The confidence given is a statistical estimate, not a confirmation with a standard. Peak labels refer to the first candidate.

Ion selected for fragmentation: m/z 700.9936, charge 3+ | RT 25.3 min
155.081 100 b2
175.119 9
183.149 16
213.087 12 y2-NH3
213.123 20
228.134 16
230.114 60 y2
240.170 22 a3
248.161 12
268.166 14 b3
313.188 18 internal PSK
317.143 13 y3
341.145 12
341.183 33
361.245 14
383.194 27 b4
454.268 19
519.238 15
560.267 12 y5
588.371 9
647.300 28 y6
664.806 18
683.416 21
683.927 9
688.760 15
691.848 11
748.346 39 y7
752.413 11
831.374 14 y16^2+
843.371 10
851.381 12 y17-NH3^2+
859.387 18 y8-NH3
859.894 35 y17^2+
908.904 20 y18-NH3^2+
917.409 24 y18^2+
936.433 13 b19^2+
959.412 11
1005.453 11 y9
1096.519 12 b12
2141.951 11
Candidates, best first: {"GPIDGPSKSGAEEQTSKDSPN": "very strong"}
Modifications: none | Elemental formula: C85H137N25O37 | Mass error: -0.8 ppm | Explained intensity: 63% | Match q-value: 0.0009 | Protein: Trans-Golgi network integral membrane protein 2 (TGOLN2, O43493) | Location: 230-250 | Residues the ladder does not order: G1-P2, P6-E12, E13-Q14, K17-D18, P20-N21

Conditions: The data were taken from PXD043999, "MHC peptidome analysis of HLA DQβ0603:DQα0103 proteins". The sample was prepared from Homo sapiens. Recorded for this sample: material: EBV-transformed B cell line, HLA-DQ peptidome. These are peptides measured without any protease digest. Setup: Q Exactive, HCD.